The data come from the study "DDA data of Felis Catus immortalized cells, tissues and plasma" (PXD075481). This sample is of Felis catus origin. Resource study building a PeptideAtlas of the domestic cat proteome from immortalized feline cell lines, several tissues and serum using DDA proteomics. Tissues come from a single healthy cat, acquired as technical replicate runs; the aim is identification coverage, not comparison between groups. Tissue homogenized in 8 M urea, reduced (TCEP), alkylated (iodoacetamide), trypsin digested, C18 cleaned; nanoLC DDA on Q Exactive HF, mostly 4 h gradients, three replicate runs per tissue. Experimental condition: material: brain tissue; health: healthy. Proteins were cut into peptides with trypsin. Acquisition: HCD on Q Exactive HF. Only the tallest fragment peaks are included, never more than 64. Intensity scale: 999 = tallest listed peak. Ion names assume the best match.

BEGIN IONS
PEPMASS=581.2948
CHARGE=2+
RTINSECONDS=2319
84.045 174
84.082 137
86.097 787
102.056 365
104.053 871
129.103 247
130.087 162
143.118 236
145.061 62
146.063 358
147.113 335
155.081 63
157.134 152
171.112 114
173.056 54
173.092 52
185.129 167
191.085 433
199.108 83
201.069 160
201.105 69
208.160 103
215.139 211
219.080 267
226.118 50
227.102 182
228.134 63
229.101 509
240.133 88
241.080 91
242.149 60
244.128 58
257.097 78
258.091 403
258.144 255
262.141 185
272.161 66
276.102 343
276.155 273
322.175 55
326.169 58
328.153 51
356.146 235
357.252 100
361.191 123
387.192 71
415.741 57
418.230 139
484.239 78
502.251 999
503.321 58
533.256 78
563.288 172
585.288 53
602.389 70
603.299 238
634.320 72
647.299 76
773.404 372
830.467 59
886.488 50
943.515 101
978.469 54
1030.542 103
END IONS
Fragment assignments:
ion	m/z
y1	147.113
y2	276.155
y4	502.251
y5	603.299
y7	773.404
y8	886.488
y9	943.515
y10	1030.542
b2	219.080
b3	276.102
y1-H2O	129.103
y1-NH3	130.087
y2-H2O	258.144
y4-H2O	484.239
y5-H2O	585.288
b2-H2O	201.069
b3-H2O	258.091
a2	191.085
internal-GL-CO	143.118
internal-SG	145.061
internal-GL	171.112
internal-TP	199.108
internal-LT	215.139
internal-PE	227.102
internal-GLG	228.134
internal-GLT	272.161
internal-TPE	328.153
internal-PEE	356.146
E-H2O immonium	84.045
K-NH3 immonium	84.082
L/I immonium	86.097
E immonium	102.056
M immonium	104.053
Top hit: MSGLGLTPEEK
P(correct): 0.99
Could also be: nothing close
Modifications: none | Elemental formula: C49H84N12O18S | Calculated mass: 1160.5747 Da | Intensity explained: 72%